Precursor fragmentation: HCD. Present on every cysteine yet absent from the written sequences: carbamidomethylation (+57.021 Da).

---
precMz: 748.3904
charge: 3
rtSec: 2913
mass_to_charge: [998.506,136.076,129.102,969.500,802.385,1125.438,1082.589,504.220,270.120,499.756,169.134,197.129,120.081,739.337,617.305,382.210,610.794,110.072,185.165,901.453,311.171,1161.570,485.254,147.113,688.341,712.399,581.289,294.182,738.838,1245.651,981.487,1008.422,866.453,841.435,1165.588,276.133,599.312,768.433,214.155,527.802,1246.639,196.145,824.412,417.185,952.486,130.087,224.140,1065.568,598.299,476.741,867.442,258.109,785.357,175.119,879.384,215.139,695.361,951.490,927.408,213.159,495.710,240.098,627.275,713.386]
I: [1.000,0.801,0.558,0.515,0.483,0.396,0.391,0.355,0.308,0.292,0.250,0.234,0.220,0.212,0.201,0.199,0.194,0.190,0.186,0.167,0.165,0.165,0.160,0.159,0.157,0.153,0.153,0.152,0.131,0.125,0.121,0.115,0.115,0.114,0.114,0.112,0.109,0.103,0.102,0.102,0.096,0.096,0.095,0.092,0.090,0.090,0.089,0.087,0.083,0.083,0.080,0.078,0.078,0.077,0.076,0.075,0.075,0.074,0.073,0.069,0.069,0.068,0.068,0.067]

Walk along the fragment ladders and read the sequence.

Neutral mass 2242.149 Da (precursor m/z 748.3904, 3+).

Beginning at water plus a proton (19.018), read the y ions from the C-terminus:
y2 270.120: +251.102 = a gap, perhaps H + N
y3 417.185: +147.065 = F
y4 504.220: +87.035 = S
y5 617.305: +113.085 = L/I
y6 688.341: +71.036 = A
y7 802.385: +114.044 = N
y8 901.453: +99.068 = V
y9 998.506: +97.053 = P
y10 1161.570: +163.064 = Y
Going from the last y ion to the whole peptide (MH+): 1081.59 = a gap (residues unknown)

The b-ion series, read from the N-terminus, with a start of 1.007 (one proton):
b? 599.312: +598.305 = a gap (residues unknown)
b? 712.399: +113.087 = L/I
b? 841.435: +129.036 = E
b? 969.500: +128.065 = Q
b? 1082.589: +113.089 = L/I
b? 1245.651: +163.062 = Y

What the steps support is <gap 598.305>LEQLYPVNALSF<gap 251.102>; they leave the rest open. L is written for L/I.

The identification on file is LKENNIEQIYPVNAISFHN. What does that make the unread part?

The gap of 598.305 is LKENN, calculated 598.307.
The gap of 251.102 is HN, calculated 251.102.
The peptide's calculated mass is 2242.138 Da.

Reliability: 0.98
Ions assigned: 998.51 (y9), 136.08 (Y immonium), 969.50 (b8), 802.39 (y7), 1082.59 (b9), 504.22 (y4), 270.12 (y2), 499.76 (y9^2+), 169.13 (PV-CO internal), 197.13 (PV internal), 120.08 (F immonium), 617.31 (y5), 382.21 (PVNA internal), 110.07 (H immonium), 901.45 (y8), 311.17 (PVN internal), 1161.57 (y10), 485.25 (b8^2+), 688.34 (y6), 712.40 (b6), 581.29 (y10^2+), 1245.65 (b10), 981.49 (y9-NH3), 841.44 (b7), 599.31 (b5), 824.41 (b7-NH3), 417.19 (y3), 476.74 (b8-NH3^2+), 258.11 (EQ internal), 785.36 (y7-NH3), 951.49 (b8-H2O), 240.10 (EQ-H2O internal)